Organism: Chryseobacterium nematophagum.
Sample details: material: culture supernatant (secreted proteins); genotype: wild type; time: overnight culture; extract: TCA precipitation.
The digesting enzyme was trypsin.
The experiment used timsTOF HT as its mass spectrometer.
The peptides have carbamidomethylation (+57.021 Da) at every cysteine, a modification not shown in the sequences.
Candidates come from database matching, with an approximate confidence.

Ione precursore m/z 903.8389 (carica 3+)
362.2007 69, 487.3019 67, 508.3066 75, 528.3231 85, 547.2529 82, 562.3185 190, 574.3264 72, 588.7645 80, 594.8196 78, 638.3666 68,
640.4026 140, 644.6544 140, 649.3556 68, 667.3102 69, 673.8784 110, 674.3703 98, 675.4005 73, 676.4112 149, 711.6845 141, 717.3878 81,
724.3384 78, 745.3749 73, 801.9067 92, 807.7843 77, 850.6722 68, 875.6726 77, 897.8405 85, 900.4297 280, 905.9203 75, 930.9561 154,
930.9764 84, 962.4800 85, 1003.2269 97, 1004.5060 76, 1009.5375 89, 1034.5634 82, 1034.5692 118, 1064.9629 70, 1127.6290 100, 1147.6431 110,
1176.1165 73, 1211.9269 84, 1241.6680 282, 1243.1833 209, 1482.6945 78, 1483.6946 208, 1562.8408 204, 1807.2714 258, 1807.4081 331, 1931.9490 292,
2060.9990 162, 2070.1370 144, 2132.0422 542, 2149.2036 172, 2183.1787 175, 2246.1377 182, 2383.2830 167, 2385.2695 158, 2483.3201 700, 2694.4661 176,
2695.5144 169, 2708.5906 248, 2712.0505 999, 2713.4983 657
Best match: VKVEAIGEAHIQASFNNIIISLTNK
Probability: 0.99
Formula: C121H201N33O37 | Calculated mass: 2708.4861 Da | Intensity explained: 21% | Backbone bonds with an ion: 14 of 24 | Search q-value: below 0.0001 | Protein: Small ribosomal subunit protein uS11 (rpsK, A0A3M7LEJ6) | Protein positions: 13-37 | Precursor neutral mass: 2708.495 Da | Order not fixed by the main ion series: V1-K2, G7-H10, F15-N16, N17-I19, S21-L22, T23-K25
Assigned peaks:
362.2007  y(3)
508.3066  y(9)^2
562.3185  y(5)
574.3264  b(11)^2
638.3666  b(12)^2
640.4026  b(6)
673.8784  b(13)^2
675.4005  y(6)
717.3878  b(14)^2
897.8405  parent-18^3
1009.5375  b(19)-17^2
1034.5634  b(10)
1127.6290  y(21)^2
1147.6431  b(11)
1241.6680  y(23)^2
1562.8408  y(14)
2183.1787  y(20)
2383.2830  y(22)